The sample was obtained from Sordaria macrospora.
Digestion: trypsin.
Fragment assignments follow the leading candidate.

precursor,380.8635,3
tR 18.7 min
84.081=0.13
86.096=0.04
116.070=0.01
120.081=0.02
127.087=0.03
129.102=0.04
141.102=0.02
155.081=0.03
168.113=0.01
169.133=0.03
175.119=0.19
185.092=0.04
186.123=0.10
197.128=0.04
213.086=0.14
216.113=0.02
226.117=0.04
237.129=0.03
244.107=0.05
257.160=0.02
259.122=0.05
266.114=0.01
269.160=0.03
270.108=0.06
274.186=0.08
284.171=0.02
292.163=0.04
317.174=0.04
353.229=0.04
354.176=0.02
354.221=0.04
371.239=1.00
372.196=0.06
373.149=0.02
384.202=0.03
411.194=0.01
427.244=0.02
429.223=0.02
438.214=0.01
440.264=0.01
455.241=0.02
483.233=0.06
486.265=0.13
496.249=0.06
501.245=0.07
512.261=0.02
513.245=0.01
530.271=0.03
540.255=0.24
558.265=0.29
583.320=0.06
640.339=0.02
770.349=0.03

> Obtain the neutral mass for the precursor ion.
From (m/z − 1.00728) × 3 we get 1139.569 Da.

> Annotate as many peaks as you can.
y3 = 371.239, b5 = 558.265, b5-H2O = 540.255, y1 = 175.119, int PD = 213.086, y4 = 486.265, Imm-K-NH3 = 84.081, b2 = 186.123, y2 = 274.186, b4 = 501.245, int GPD = 270.108, y5 = 583.320, b4-H2O = 483.233, int GW = 244.107, y3-H2O = 353.229, int PD-CO = 185.092, int PV = 197.128, y5 2+ = 292.163, int GP-CO = 127.087, b7 = 770.349, int PV-CO = 169.133, int GP = 155.081, a5 = 530.271, int GWE = 373.149, y6 = 640.339, y2-NH3 = 257.160, int GW-CO = 216.113, b2-H2O = 168.113

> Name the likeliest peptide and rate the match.
KGWEGPDPVR 99%

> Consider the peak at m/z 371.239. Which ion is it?
Identity of m/z 371.239: y3 - the last 3 residues (PVR), charge 1+.

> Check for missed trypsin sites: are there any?
1 (after K1).

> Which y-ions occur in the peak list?
y1, y2, y3, y4, y5 and y6.